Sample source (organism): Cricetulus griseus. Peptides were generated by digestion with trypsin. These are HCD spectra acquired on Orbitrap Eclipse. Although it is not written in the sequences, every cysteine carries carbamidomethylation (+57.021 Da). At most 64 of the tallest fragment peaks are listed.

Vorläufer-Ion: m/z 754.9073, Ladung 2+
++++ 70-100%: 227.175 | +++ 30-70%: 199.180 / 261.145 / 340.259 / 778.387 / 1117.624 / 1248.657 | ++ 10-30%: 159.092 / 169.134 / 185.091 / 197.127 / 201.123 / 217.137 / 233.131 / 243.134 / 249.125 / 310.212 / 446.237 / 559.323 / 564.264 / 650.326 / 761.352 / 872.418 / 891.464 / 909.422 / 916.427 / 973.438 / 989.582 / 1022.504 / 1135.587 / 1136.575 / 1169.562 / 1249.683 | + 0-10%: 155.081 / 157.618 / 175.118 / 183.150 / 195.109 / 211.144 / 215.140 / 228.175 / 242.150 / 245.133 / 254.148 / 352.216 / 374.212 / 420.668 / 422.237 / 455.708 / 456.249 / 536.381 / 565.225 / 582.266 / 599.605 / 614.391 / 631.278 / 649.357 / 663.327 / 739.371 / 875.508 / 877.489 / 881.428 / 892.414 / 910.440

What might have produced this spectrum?
LILPVGPAGGNQMLE, 0.99

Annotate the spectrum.
227.175 b2
261.145 y2
199.180 a2
1117.624 b12
340.259 b3
1169.562 y12
973.438 y10
217.137 internal ML-CO
169.134 internal PV-CO
310.212 internal LPV
989.582 b11
916.427 y9
243.134 y2-H2O
197.127 internal PV
245.133 internal ML
211.144 internal LP
536.381 b5
183.150 internal LP-CO
254.148 internal PVG
422.237 internal PVGPA
155.081 internal GP

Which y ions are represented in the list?
y2, y9, y10 and y12.

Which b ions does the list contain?
b2, b3, b5, b11 and b12.

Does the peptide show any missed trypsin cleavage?
No.